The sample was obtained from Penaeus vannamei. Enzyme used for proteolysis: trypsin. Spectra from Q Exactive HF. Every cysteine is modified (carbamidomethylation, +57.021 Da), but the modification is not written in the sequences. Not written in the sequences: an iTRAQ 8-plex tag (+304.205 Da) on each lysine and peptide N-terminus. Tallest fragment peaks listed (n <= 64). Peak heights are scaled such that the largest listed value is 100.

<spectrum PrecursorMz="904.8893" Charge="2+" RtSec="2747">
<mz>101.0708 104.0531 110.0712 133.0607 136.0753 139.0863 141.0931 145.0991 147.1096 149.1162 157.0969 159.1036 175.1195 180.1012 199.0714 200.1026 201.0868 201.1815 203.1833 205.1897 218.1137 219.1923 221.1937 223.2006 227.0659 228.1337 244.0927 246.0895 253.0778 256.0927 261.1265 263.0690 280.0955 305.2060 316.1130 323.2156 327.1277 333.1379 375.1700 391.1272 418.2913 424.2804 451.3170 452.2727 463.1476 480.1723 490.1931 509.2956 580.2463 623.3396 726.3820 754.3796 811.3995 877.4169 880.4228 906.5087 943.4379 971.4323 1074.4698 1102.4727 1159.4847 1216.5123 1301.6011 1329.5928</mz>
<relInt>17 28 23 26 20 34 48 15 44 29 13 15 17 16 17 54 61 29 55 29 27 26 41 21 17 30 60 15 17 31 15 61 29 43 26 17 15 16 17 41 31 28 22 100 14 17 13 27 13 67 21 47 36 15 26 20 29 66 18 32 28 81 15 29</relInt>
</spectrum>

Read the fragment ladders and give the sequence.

The precursor, m/z 904.8893 with charge state 2+, has neutral mass 1807.764 Da.

The y-ion series, read from the C-terminus, with a start of 19.018 (water plus a proton):
y2 218.1137: +199.0959 = perhaps A + Q (order unknown)
y3 333.1379: +115.0242 = D
y4 480.1723: +147.0344 = M(+15.99)
Remainder from the last y ion to MH+: 1328.60 = a gap of unknown composition

The b ladder begins at 1.007 (a proton) and is read from the N-terminus:
b1 452.2727: +451.2654 = F with the terminal +304.21
b2 509.2956: +57.0229 = G
b3 623.3396: +114.0440 = N
b4 754.3796: +131.0400 = M
b5 811.3995: +57.0199 = G
b6 971.4323: +160.0328 = C(+57.02)
b7 1102.4727: +131.0404 = M
b8 1159.4847: +57.0120 = G
b9 1216.5123: +57.0276 = G
b10 1329.5928: +113.0805 = L/I

So far the sequence reads FGNMGCMGGLM(+15.99)D[199.0959 Da], with masses in place of the unread parts. Leu and Ile weigh the same, so both are written L.

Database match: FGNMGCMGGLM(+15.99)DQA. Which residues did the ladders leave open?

199.0959 = QA (calculated 199.096)
The whole peptide comes to 1807.767 Da, against 1807.764 measured.

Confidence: 99%
Labelled peaks: 101.0708 is immonium Q, 104.0531 is immonium M, 200.1026 is y2-H2O, 201.0868 is y2-NH3, 218.1137 is y2, 228.1337 is internal GGL, 246.0895 is internal MGG, 316.1130 is y3-NH3, 333.1379 is y3, 391.1272 is internal M(+15.99)DQ, 424.2804 is a1, 452.2727 is b1, 463.1476 is y4-NH3, 480.1723 is y4, 509.2956 is b2, 623.3396 is b3, 726.3820 is a4, 754.3796 is b4, 811.3995 is b5, 943.4379 is a6, 971.4323 is b6, 1074.4698 is a7, 1102.4727 is b7, 1159.4847 is b8, 1216.5123 is b9, 1301.6011 is a10, 1329.5928 is b10